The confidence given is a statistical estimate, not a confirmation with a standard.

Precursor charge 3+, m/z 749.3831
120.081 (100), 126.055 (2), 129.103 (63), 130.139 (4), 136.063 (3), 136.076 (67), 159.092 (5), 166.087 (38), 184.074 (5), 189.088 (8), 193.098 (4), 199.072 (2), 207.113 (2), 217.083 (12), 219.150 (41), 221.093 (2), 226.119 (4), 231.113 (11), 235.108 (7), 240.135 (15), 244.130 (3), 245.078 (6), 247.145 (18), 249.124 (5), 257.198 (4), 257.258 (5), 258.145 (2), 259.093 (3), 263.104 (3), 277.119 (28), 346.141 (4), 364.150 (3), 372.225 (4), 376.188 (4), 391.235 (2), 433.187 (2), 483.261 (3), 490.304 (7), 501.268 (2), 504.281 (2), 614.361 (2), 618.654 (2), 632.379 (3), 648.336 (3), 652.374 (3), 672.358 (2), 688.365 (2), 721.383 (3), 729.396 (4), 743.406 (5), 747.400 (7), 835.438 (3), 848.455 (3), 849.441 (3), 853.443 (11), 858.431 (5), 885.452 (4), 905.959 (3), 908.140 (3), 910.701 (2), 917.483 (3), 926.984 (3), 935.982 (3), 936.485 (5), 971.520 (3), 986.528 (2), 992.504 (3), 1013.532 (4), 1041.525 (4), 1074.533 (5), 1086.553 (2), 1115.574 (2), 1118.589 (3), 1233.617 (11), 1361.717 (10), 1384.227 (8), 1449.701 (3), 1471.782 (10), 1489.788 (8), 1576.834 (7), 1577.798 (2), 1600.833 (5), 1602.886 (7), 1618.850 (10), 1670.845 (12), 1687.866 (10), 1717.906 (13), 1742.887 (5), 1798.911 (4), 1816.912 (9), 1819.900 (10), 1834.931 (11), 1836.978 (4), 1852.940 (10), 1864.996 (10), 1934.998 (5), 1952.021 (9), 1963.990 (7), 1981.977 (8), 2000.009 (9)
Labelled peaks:
- y1 +F, 166.09
- y7, 885.45
- y8 +K, 1013.53
- y14, 1742.89
- y15++ +K, 935.98
- y16 +E, 2000.01
- b2 +VF, 247.15
- b3 +E, 376.19
- b4 +K, 504.28
- b5 +K, 632.38
- b6 +D, 747.40
- b9 +KNE, 1118.59
- b10 +D, 1233.62
- b11 +K, 1361.72
- b12 +K, 1489.79
- b13 +I, 1602.89
- b14 +D, 1717.91
- b15 +F, 1865.00
- b16 +S, 1952.02
- y2-H2O, 277.12
- y3-H2O, 364.15
- y15-H2O, 1852.94
- y15-H2O++, 926.98
- y16-H2O, 1981.98
- b4-NH3++, 244.13
- b5-H2O, 614.36
- b6-H2O, 729.40
- b8-H2O, 971.52
- b11-H2O++, 672.36
- b12-H2O, 1471.78
- b16-NH3, 1935.00
- a2, 219.15
- int. SE-CO, 189.09
- int. SE-H2O, 199.07
- int. FS-CO, 207.11
- int. SE, 217.08
- int. FS, 235.11
- int. EK-H2O, 240.14
- int. ED, 245.08
- int. KK, 257.20
- int. EK, 258.15
- int. DF, 263.10
- int. KKD, 372.23
- int. EKKD, 501.27
- F immonium, 120.08
- y15++ iso1, 936.49
Ranked matches:
1) VFEKKDKNEDKKIDFSEF	very high
Modified residues: none
Chemical formula: C102H156N24O33
Mass error: +0.4 ppm
Cleavages seen: 14 of 17
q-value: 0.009
Order taken from the database: V1-F2, K7-E9

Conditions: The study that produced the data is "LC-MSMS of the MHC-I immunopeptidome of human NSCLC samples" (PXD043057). Organism: Homo sapiens. The sample: material: lung tumor tissue; clinical group: non-small cell lung carcinoma; extract: MHC class I immunoprecipitation (W6/32), eluted peptides. The samples were not digested with a protease. The peptides were measured on orbitrap.